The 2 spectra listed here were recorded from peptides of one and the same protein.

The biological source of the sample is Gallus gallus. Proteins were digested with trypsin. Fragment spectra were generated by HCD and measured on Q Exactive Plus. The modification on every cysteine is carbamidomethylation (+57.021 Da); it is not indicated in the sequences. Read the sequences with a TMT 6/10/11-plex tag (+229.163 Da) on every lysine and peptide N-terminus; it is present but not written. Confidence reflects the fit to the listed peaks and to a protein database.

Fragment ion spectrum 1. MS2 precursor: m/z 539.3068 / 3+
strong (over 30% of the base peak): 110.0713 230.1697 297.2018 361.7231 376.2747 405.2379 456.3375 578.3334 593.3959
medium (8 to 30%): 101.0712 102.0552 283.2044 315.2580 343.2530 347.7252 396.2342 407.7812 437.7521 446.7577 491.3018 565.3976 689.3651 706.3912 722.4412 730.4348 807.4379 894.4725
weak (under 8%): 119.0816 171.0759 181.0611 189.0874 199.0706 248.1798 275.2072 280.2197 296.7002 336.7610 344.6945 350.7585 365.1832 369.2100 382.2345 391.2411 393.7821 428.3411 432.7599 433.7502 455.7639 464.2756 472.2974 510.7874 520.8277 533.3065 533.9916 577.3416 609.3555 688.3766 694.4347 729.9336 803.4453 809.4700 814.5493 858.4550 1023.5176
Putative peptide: ILHESTQSDK
Reliability: near certain, 99%
Fragment ions:
m/z 456.3375: b2
m/z 110.0713: Imm-H
m/z 578.3334: y3
m/z 297.2018: b3^2
m/z 361.7231: b4^2
m/z 376.2747: y1
m/z 230.1697: tag ion
m/z 593.3959: b3
m/z 405.2379: b5^2
m/z 396.2342: b5-18^2
m/z 491.3018: y2
m/z 706.3912: y4
m/z 343.2530: b1
m/z 102.0552: Imm-E
m/z 689.3651: y4-17
m/z 894.4725: y6
m/z 722.4412: b4
m/z 565.3976: a3
m/z 446.7577: b6-18^2
m/z 315.2580: a1
m/z 807.4379: y5
m/z 101.0712: Imm-Q
m/z 171.0759: ST-18 internal
m/z 344.6945: y4-18^2
m/z 455.7639: b6^2
m/z 533.3065: p-18^3
m/z 688.3766: y4-18
m/z 428.3411: a2
m/z 510.7874: b7-18^2
m/z 809.4700: b5
m/z 1023.5176: y7
m/z 189.0874: ST internal

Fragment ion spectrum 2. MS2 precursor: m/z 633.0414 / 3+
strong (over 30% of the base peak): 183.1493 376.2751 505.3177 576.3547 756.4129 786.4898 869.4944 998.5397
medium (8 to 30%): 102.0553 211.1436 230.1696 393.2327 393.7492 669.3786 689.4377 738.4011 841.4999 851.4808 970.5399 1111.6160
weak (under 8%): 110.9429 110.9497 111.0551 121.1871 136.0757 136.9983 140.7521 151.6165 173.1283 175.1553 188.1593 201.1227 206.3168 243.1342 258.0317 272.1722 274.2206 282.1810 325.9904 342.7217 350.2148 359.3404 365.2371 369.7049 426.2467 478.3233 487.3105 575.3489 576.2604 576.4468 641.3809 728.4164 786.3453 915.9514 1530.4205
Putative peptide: YLYSLELPIAEK
Reliability: near certain, 99%
Fragment ions:
m/z 576.3547: y3
m/z 998.5397: b6
m/z 786.4898: y5
m/z 183.1493: LP-28 internal
m/z 756.4129: b4
m/z 505.3177: y2
m/z 376.2751: y1
m/z 869.4944: b5
m/z 669.3786: b3
m/z 689.4377: y4
m/z 230.1696: tag ion
m/z 738.4011: b4-18
m/z 211.1436: LP internal
m/z 393.7492: y5^2
m/z 102.0553: Imm-E
m/z 393.2327: b1
m/z 1111.6160: b7
m/z 851.4808: b5-18
m/z 970.5399: a6
m/z 841.4999: a5
m/z 282.1810: PIA internal
m/z 243.1342: LE internal
m/z 728.4164: a4
m/z 365.2371: a1
m/z 478.3233: a2
m/z 136.0757: Imm-Y
m/z 641.3809: a3
m/z 201.1227: SL internal
m/z 487.3105: y2-18
m/z 173.1283: SL-28 internal

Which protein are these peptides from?
Monofunctional C1-tetrahydrofolate synthase, mitochondrial (MTHFD1L, A0A8V0XSP4).

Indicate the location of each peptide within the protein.
ILHESTQSDK (468-477), YLYSLELPIAEK (818-829).

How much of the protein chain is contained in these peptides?
2%, that is 22 of 939 residues.